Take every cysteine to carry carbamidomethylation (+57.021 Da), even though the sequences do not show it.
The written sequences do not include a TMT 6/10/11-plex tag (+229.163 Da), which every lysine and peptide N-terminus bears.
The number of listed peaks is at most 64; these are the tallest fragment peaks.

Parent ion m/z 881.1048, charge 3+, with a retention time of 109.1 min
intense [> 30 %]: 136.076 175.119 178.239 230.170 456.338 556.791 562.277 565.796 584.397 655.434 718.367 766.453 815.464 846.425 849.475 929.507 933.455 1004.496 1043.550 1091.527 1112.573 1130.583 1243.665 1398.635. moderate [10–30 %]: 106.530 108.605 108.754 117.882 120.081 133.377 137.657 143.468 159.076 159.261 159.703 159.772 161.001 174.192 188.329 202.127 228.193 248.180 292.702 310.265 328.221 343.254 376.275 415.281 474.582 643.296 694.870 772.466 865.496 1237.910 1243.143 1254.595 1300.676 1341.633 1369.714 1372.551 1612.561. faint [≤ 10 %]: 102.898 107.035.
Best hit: LLQACGGNSLGSYSASQGVNCIR, probability 0.99
Precursor error: -1.0 ppm
Explained intensity: 63%
Protein match: alanine transaminase (GPT2, A0ABI7W8L2)
Order not shown by the fragments: G18-V19, N20-I22
Labelled peaks: {"y(6)": 718.37, "y(10)": 1091.53, "b(5)": 815.46, "b(4)": 655.43, "y(8)": 933.46, "intact tag": 230.17, "b(9)": 1130.58, "b(3)": 584.40, "b(7)": 929.51, "imm. Y": 136.08, "y(7)": 846.43, "y(4)": 562.28, "y(1)": 175.12, "b(2)": 456.34, "b(8)": 1043.55, "y(9)": 1004.50, "y(13)": 1398.64, "b(10)": 1243.67, "b(9)-H2O": 1112.57, "b(11)": 1300.68, "b(1)": 343.25, "y(11)": 1254.60, "y(12)": 1341.63, "b(12)-H2O": 1369.71, "internal-SA": 159.08}

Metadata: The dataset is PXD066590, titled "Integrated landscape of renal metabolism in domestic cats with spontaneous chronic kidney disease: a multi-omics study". Source species: Felis catus. Conditions of this sample: material: kidney medulla. For digestion, trypsin was used. Measured on Orbitrap Fusion Lumos.